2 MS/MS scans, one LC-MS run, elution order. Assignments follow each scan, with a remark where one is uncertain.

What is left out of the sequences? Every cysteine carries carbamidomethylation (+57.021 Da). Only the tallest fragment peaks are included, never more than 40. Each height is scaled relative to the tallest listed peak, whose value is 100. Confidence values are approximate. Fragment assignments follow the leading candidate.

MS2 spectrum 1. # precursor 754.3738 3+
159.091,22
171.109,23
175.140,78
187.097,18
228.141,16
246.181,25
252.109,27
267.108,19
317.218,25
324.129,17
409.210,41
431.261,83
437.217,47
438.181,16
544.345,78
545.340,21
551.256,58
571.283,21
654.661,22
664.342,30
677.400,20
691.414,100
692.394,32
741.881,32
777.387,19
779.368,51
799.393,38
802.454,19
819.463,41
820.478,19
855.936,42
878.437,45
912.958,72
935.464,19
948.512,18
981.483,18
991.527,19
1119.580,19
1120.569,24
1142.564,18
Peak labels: no assignments
Interpretation: not identified
Observed mass: 2260.100 Da

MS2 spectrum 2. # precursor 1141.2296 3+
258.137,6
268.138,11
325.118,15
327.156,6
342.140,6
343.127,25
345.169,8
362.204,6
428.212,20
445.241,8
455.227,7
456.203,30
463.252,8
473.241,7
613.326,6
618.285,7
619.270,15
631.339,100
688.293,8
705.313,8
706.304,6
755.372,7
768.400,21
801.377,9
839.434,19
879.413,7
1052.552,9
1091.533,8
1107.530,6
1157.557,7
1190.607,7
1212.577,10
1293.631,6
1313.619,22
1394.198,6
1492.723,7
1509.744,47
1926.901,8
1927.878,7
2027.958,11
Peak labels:
y3 +NTK: 362.204
y4 +T: 463.252
y6 +PA: 631.339
y7 +H: 768.400
y8 +A: 839.434
y10 +NV: 1052.552
y11 +C: 1212.577
y12 +T: 1313.619
y14 +PV: 1509.744
y14^2: 755.372
y18: 1926.901
y19 +T: 2027.958
y21^2 +SV: 1107.530
y25^2: 1293.631
b5: 473.241
y4-H2O: 445.241
y6-H2O: 613.326
y14-NH3: 1492.723
b4-H2O: 342.140
b4-NH3: 343.127
b5-H2O: 455.227
b5-NH3: 456.203
b6-H2O: 618.285
b6-NH3: 619.270
b7-H2O: 705.313
b7-NH3: 706.304
b11-H2O: 1091.533
b12-H2O: 1190.607
Interpretation: QSSGLYSLSSVVSVTSSS(fo)QPVTCNVAHPATNTK - 0.10; or QSSGLYSLSSVVSVTSS(fo)SQPVTCNVAHPATNTK - 0.10; or QSSGLYSLSSVVSVTS(fo)SSQPVTCNVAHPATNTK - 0.10; or another sequence or form - 0.70
Same sequence; the site is what is uncertain.
Observed mass: 3420.667 Da

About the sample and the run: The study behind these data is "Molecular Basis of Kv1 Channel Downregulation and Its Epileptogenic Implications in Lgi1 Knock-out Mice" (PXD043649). Taxon: Mus musculus. Proteins were digested with trypsin. For these measurements the instrument was Q Exactive.